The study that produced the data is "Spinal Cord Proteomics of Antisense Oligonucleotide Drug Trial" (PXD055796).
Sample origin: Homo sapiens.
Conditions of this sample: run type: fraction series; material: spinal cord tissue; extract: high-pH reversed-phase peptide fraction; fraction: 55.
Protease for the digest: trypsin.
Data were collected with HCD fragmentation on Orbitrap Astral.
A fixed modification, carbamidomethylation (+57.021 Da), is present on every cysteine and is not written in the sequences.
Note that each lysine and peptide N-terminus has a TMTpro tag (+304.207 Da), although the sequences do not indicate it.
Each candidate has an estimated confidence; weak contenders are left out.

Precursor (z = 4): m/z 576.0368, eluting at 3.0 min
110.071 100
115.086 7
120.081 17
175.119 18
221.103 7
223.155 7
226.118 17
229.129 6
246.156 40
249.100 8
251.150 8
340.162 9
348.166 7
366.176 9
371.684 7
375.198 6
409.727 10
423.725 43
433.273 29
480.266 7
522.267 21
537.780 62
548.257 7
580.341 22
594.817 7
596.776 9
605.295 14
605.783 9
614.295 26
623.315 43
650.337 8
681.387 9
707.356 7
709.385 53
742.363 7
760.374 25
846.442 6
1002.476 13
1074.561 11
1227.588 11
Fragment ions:
175.119: y1
246.156: y2
375.198: y3
522.267: y4
623.315: y5
760.374: y6
1002.476: y8
1227.588: y10
614.295: y10 2+
433.273: b1
580.341: b2
709.385: b3
846.442: b4
423.725: b4 2+
480.266: b5 2+
1074.561: b6
537.780: b6 2+
650.337: b8 2+
707.356: b9 2+
229.129: y2-NH3
742.363: y6-H2O
371.684: y6-H2O 2+
605.783: y10-NH3 2+
681.387: a3
223.155: internal-HL-CO
226.118: internal-PQ
251.150: internal-HL
340.162: internal-PQN
366.176: internal-HLD
110.071: H immonium
120.081: F immonium
Possible peptides:
1. QFEHLDPQNQHTFEAR [99%]
Modifications: only the fixed ones
Elemental formula: C95[13C]7H150N28[15N]2O31
Error: -3.4 ppm
Intensity explained: 89%
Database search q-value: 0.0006
From protein: Nucleobindin-1 (NUCB1, Q02818)
Taxon: Homo sapiens